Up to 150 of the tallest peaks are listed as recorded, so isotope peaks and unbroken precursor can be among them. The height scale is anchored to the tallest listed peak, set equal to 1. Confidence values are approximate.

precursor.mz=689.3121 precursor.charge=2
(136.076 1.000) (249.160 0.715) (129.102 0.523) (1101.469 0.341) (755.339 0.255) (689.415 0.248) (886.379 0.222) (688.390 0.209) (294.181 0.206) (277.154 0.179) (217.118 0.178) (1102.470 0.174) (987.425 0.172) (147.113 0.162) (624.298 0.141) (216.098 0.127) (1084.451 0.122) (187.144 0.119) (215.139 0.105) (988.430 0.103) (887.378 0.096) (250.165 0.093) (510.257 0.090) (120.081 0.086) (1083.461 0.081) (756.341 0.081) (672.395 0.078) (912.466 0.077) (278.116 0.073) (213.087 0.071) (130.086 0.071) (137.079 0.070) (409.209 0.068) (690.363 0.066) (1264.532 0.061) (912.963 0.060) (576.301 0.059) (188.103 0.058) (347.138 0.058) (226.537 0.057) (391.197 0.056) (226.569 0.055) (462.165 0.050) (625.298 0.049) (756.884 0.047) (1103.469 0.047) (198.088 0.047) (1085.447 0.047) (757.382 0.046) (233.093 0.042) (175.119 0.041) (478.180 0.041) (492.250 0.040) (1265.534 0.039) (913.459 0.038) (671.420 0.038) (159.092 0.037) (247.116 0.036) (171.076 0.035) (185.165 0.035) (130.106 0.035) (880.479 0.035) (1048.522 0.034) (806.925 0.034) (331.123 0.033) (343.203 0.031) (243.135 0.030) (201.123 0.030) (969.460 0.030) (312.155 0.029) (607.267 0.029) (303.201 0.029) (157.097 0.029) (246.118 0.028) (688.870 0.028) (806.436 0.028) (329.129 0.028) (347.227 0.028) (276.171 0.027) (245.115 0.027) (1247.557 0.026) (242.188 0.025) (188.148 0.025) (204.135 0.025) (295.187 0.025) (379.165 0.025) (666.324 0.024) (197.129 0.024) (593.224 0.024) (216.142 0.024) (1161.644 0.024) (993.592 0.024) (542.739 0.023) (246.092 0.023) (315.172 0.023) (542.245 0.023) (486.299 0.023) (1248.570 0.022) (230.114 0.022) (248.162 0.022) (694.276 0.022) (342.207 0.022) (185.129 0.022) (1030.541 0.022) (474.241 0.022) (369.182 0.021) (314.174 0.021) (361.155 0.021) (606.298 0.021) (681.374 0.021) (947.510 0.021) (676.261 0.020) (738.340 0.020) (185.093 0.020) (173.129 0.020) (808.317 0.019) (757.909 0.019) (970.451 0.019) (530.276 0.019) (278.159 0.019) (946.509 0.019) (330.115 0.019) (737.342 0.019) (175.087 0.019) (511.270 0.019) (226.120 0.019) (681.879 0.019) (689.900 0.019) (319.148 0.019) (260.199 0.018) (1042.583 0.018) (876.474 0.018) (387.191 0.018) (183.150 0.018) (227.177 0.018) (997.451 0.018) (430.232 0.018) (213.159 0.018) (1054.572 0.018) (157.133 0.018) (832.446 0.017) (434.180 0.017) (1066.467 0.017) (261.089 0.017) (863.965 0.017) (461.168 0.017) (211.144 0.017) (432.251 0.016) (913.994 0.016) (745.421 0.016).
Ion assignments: 147.113 is y1; 294.181 is y2; 409.209 is y3; 510.257 is y4; 624.298 is y5; 755.339 is y6; 886.379 is y7; 987.425 is y8; 1101.469 is y9; 1264.532 is y10; 277.154 is b2; 391.197 is b3; 492.250 is b4; 1084.451 is b9; 129.102 is y1-H2O; 130.086 is y1-NH3; 276.171 is y2-H2O; 607.267 is y5-NH3; 1083.461 is y9-H2O; 249.160 is a2; 188.103 is NT-CO internal; 198.088 is NT-H2O internal; 216.098 is NT internal; 233.093 is TM internal; 246.092 is MN internal; 278.116 is YN internal; 329.129 is NTM-H2O internal; 331.123 is NTD internal; 347.138 is NTM internal; 462.165 is MNTD internal; 478.180 is NTMM internal; 120.081 is imm F; 136.076 is imm Y; 130.106 is y1-H2O isotope; 137.079 is imm Y isotope; 250.165 is a2 isotope; 278.159 is b2 isotope; 295.187 is y2 isotope; 625.298 is y5 isotope; 756.341 is y6 isotope; 887.378 is y7 isotope; 988.430 is y8 isotope; 1085.447 is b9 isotope; 1102.470 is y9 isotope; 1103.469 is y9 2nd isotope; 1265.534 is y10 isotope
Ranking: {"LYNTMMNTDFK": 0.99}
Theoretical neutral mass: 1376.6105 Da; Precursor error: -0.6 ppm; Bond coverage: 10 of 10; Source protein: Lipid A core-O-antigen ligase-like enyme (Ferpe_0250, H9UA53); Residues: 941-951; Measured neutral mass: 1376.610 Da; Order taken from the database: none

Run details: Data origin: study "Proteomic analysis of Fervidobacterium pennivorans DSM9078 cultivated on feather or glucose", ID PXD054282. Species of origin: Fervidobacterium pennivorans DSM 9078. Experimental condition: strain: DSM 9078; genome: CP003260. The enzyme used for digestion was trypsin. Instrument used: Orbitrap Exploris 480.